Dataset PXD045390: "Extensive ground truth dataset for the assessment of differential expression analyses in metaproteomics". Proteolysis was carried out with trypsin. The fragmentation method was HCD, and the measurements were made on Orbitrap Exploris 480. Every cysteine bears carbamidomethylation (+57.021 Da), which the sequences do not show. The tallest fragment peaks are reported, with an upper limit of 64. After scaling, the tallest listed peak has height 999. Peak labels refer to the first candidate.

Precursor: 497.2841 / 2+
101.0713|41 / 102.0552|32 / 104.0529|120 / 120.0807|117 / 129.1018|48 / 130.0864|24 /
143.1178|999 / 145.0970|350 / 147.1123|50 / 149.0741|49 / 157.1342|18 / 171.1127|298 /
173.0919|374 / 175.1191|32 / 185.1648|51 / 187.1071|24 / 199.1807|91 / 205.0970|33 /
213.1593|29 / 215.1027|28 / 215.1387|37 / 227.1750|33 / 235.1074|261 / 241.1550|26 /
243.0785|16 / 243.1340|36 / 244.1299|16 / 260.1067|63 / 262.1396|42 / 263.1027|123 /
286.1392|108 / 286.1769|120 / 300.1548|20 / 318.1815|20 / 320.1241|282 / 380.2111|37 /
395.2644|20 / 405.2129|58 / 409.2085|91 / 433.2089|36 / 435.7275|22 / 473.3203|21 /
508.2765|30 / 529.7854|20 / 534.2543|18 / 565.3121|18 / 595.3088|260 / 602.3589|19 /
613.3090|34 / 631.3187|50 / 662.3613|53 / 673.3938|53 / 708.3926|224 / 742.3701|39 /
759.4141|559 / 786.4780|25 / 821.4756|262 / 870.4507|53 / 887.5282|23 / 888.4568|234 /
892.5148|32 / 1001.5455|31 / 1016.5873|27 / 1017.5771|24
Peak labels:
* 147.1123 = y1 +K
* 262.1396 = y2 +D
* 409.2085 = y3 +F
* 508.2765 = y4 +V
* 595.3088 = y5 +S
* 708.3926 = y6 +I
* 821.4756 = y7 +L
* 892.5148 = y8 +A
* 173.0919 = b2 +TA
* 286.1769 = b3 +L
* 129.1018 = y1-H2O
* 130.0864 = y1-NH3
* 244.1299 = y2-H2O
* 145.0970 = a2
* 120.0807 = Imm-F
Peptide matches:
  TALISVFDK: tentative, 50%
  TALLSVFDK: tentative, 50%
These differ only by I and L, which have the same mass.
Likely interfering peptide: AVDFGIEPPRFDK [z=3] - b2 171.1127, b3 286.1392, b4 433.2089, y4 565.3121, y5 662.3613, y6 759.4141, y7 888.4568, y8 1001.5455